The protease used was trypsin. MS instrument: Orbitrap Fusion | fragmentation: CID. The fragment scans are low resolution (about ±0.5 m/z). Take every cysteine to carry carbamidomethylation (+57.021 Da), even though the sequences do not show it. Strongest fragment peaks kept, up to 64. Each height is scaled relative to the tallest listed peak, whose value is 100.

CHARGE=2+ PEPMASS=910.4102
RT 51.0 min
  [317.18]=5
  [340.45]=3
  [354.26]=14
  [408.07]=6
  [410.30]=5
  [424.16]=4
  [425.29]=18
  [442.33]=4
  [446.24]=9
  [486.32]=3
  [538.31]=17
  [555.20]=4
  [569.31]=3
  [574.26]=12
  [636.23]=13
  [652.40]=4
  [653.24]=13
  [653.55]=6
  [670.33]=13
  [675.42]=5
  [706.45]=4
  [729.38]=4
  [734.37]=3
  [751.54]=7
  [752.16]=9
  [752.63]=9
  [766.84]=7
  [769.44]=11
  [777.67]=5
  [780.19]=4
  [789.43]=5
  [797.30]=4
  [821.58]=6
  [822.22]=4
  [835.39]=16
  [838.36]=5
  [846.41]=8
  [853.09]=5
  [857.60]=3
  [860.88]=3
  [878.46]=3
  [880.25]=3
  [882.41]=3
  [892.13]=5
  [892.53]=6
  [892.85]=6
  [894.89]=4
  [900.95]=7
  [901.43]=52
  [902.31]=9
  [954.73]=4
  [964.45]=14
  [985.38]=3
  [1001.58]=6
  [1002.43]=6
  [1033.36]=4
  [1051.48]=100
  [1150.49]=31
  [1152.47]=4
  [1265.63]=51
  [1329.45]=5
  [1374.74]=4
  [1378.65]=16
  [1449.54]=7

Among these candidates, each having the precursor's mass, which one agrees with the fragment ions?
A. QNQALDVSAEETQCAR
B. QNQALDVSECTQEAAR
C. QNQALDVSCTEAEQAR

B fits best. The b and y ion matches total 12 for A, 19 for B and 13 for C.

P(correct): 99%
Fragment annotation:
y3 +AAR: 317.18
y4 +E: 446.24
y5 +Q: 574.26
y6 +T: 675.42
y7 +C: 835.39
y8 +E: 964.45
y9 +S: 1051.48
y10 +V: 1150.49
y11 +D: 1265.63
y12 +L: 1378.65
y14^2+ +QA: 789.43
y15^2+ +N: 846.41
b4: 442.33
b5 +L: 555.20
b6 +D: 670.33
b7 +V: 769.44
b9 +SE: 985.38
b12 +CTQ: 1374.74
y9-18: 1033.36
b3-17: 354.26
b4-18: 424.16
b4-17: 425.29
b5-17: 538.31
b6-18: 652.40
b6-17: 653.24
b7-18: 751.54
b8-18: 838.36
prec-18^2+: 901.43